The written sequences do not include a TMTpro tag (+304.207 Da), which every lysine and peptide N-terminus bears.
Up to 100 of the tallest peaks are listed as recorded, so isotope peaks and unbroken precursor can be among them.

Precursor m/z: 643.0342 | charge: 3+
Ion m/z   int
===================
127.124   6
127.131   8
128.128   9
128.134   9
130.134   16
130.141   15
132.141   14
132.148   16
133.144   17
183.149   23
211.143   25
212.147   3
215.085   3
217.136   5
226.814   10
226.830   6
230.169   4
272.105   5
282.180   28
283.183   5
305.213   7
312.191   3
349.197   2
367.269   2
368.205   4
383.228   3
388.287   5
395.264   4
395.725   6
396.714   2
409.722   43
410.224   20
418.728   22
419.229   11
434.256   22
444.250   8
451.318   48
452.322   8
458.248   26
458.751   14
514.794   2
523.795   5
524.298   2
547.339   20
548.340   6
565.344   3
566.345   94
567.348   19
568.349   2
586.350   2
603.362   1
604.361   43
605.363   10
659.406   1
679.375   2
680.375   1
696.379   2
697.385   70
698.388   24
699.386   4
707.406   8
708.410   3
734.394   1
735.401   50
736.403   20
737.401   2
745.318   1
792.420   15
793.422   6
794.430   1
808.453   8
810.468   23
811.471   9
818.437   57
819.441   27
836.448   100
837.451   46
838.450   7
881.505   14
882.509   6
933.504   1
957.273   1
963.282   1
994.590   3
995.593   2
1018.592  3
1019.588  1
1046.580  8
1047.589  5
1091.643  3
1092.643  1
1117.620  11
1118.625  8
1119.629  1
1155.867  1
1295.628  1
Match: EIGMTPLALMDK [firm, 99%]
Elemental formula: C73[13C]14H149N15[15N]4O24S2 | Calculated mass: 1926.0815 Da | Precursor error: -0.4 ppm | Matched intensity: 81% | Bonds covered: 11 of 11 | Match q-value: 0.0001 | Source protein: Translation initiation factor IF-2 (infB, Q6MMS6) | Taxon: Bdellovibrio bacteriovorus | Observed mass: 1926.081 Da | Order not shown by the fragments: none
Marked peaks: reporter ion (127.12); reporter ion (127.13); reporter ion (128.13); reporter ion (128.13); reporter ion (130.13); reporter ion (130.14); reporter ion (132.14); reporter ion (132.15); reporter ion (133.14); int(PL-CO) (183.15); int(PL) (211.14); int(PL) iso1 (212.15); int(PLA) (282.18); int(PLA) iso1 (283.18); tag ion (305.21); int(TPL) (312.19); y3++ (349.20); int(TPLA) (383.23); int(PLAL) (395.26); b1 (434.26); y1 (451.32); y1 iso1 (452.32); b2 (547.34); b2 iso1 (548.34); y2 (566.35); y2 iso1 (567.35); y2 iso2 (568.35); b3-H2O (586.35); b3 (604.36); b3 iso1 (605.36); y3-H2O (679.38); y3-H2O iso1 (680.38); y3 (697.39); y3 iso1 (698.39); y3 iso2 (699.39); a4 (707.41); a4 iso1 (708.41); b4 (735.40); b4 iso1 (736.40); b4 iso2 (737.40); a5 (808.45); y4 (810.47); y4 iso1 (811.47); b5-H2O (818.44); b5-H2O iso1 (819.44); b5 (836.45); b5 iso1 (837.45); b5 iso2 (838.45); y5 (881.51); y5 iso1 (882.51); b6 (933.50); y6 (994.59); y6 iso1 (995.59); a7 (1018.59); a7 iso1 (1019.59); b7 (1046.58); b7 iso1 (1047.59); y7 (1091.64); y7 iso1 (1092.64); b8 (1117.62); b8 iso1 (1118.63); b8 iso2 (1119.63)

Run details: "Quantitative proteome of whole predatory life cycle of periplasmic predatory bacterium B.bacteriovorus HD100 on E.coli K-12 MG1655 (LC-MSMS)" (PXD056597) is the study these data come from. Biological source: Bdellovibrio bacteriovorus HD100. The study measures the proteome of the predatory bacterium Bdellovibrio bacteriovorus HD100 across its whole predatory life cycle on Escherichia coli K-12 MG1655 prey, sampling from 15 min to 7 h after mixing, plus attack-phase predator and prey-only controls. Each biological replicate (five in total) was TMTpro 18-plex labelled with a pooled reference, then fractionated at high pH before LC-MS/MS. Sample details: strain: HD100 and K-12 MG1655; material: cell pellet; genotype: wild type; medium: Ca/HEPES buffer. The peptides result from digestion with trypsin. The experiment used Orbitrap Fusion Lumos as its mass spectrometer.